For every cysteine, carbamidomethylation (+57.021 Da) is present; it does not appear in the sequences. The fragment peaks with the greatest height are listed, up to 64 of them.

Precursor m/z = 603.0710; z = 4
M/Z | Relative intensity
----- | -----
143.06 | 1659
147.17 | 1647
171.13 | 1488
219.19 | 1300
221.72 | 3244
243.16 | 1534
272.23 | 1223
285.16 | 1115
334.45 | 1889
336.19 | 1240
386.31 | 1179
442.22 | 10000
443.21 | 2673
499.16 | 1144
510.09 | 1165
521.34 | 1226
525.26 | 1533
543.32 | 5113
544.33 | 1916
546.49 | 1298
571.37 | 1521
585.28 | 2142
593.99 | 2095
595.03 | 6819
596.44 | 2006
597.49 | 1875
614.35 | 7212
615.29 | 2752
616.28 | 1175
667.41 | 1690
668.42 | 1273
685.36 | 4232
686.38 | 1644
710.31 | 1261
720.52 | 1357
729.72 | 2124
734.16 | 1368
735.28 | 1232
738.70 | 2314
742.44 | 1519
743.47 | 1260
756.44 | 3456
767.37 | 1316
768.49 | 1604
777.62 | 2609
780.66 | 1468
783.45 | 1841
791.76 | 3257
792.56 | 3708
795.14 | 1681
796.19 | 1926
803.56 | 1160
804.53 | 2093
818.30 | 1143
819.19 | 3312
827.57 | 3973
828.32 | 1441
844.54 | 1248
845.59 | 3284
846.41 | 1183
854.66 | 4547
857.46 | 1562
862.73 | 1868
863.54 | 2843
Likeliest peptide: RQPGLQRPGPGAGGPTGRPEGGGPR, probability 90%
Modified residues: none; Elemental formula: C100H165N39O31; Explained intensity: 3%; Backbone bonds with an ion: 4 of 24; Species: Mus musculus
Peak identities:
272.23,y2+
285.16,b2+
386.31,y4+
710.31,y16++

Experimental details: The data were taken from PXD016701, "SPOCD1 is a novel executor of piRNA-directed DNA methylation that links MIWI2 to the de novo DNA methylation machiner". The sample was prepared from Mus musculus. The study asks how the piRNA-guided protein MIWI2 directs de novo DNA methylation of young transposable elements in male foetal germ cells. Anti-HA affinity purifications from foetal testes of mice carrying HA-tagged SPOCD1 were compared with the same purification from wild-type testes to find SPOCD1-associated proteins, with lysates treated with benzonase. Protein cleavage by trypsin. MS/MS on Orbitrap Fusion Lumos, fragmentation by HCD. Fragment tolerance: 0.5 m/z.